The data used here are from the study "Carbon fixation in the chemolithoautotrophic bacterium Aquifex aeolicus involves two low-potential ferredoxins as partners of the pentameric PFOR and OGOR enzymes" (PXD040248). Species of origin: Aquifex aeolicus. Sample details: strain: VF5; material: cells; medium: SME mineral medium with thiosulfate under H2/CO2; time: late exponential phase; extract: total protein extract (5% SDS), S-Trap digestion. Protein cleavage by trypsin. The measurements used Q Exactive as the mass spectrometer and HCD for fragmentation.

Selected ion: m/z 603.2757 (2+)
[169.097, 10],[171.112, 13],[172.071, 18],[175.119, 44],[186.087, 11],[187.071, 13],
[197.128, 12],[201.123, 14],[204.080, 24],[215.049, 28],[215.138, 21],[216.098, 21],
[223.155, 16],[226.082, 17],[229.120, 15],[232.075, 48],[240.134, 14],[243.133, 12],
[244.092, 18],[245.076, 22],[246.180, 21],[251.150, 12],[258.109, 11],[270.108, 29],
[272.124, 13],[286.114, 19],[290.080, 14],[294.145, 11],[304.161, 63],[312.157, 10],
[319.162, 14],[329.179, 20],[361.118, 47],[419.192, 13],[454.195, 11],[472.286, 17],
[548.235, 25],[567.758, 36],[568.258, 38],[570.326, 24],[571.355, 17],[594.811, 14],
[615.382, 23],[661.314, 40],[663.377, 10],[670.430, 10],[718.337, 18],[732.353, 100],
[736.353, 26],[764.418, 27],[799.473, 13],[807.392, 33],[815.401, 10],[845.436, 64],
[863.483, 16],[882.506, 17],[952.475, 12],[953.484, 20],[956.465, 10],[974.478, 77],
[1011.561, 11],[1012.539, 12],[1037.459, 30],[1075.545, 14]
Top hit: AC[Carbamidomethyl]EIALEDER
Probability correct: 99%
Other candidates: none
PTMs: carbamidomethylation on C2
Formula: C48H80N14O20S
Calculated monoisotopic mass: 1204.5394 Da
Error: -2.1 ppm
Explained intensity: 48%
Bonds covered: 9 of 9
Protein's organism: Aquifex aeolicus
Explained peaks: y1 (175.12), y2 (304.16), y3 (419.19), y4 (548.24), y5 (661.31), y6 (732.35), y7 (845.44), y8 (974.48), y9(2+) (567.76), b2 (232.08), b3 (361.12), y8-H2O (956.47), a2 (204.08), int EI-CO (215.14), int EI (243.13), int ED (245.08), int C[Carbamidomethyl]E (290.08), y9(2+)+i (568.26)